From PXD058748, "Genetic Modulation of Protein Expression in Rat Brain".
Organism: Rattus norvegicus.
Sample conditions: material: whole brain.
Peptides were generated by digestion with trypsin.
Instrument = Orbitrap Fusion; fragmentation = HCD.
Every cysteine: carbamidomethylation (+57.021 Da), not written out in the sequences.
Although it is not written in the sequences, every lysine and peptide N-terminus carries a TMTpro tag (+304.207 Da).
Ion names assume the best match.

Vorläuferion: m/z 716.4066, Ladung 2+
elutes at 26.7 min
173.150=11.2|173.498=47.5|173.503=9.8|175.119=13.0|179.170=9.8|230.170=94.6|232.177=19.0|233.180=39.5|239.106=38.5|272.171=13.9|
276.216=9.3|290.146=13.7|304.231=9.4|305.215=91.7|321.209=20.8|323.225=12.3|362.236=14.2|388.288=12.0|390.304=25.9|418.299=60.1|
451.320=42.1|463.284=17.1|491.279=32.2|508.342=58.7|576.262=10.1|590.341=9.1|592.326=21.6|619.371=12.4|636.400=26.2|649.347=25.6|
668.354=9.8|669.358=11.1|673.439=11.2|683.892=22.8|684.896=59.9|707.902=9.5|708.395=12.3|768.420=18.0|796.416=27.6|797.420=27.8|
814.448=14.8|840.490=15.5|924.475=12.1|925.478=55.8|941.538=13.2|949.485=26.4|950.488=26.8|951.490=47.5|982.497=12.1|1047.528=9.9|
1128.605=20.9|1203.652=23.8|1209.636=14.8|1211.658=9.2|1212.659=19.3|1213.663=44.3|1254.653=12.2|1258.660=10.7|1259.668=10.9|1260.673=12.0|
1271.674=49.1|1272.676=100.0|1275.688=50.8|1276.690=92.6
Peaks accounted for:
305.22 → cleaved tag
362.24 → b1
451.32 → y1
463.28 → a2
491.28 → b2
508.34 → y2
592.33 → b3
619.37 → y3-NH3
636.40 → y3
649.35 → b4
768.42 → a5
796.42 → b5
797.42 → b5 iso1
840.49 → y5
924.48 → b6
941.54 → y6
Proposed sequence: GETGFQGK (prob. 0.99)
Precursor mass error: -2.0 ppm | Explained intensity: 26% | Bonds covered: 7 of 7 | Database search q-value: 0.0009 | Residues the ladder does not order: none